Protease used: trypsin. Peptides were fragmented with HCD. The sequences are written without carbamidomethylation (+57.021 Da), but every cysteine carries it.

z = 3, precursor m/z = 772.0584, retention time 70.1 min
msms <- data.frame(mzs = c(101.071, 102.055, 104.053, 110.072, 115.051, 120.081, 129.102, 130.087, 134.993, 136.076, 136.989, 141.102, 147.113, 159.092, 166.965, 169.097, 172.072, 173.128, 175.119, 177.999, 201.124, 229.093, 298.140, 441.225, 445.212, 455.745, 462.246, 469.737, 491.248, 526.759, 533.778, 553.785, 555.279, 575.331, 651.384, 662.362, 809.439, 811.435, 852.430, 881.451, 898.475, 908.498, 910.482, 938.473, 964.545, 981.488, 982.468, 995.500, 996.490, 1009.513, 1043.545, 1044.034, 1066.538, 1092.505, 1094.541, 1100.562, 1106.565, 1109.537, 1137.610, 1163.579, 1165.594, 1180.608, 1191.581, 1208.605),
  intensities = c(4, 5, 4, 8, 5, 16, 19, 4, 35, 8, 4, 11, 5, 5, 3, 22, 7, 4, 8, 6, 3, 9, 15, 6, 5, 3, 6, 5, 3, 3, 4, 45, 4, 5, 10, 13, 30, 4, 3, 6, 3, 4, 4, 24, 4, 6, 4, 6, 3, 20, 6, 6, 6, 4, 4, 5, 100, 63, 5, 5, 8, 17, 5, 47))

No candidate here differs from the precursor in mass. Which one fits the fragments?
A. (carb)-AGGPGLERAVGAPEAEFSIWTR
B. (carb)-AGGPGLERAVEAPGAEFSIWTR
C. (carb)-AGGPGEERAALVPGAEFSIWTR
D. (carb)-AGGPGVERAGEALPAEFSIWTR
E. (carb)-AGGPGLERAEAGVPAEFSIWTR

The answer is E.

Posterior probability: 0.99
Peak identities:
1106.565: y9
1109.537: b12
1208.605: b13
553.785: y9++
809.439: y6
938.473: y7
169.097: internal PA
1009.513: y8
1180.608: a13
120.081: imm. F
298.140: internal PAE
662.362: y5
141.102: internal PA-CO
229.093: b3
175.119: y1
172.072: b2
981.488: b10
462.246: y3
1043.545: y19++
1191.581: b13-NH3
445.212: internal PAEF
115.051: b1
1100.562: y21++
469.737: y7++
102.055: imm. E
159.092: imm. W
575.331: y4
1092.505: b12-NH3
173.128: internal SI-CO
555.279: b12++
852.430: b9
526.759: b11++
201.124: internal SI
491.248: b10++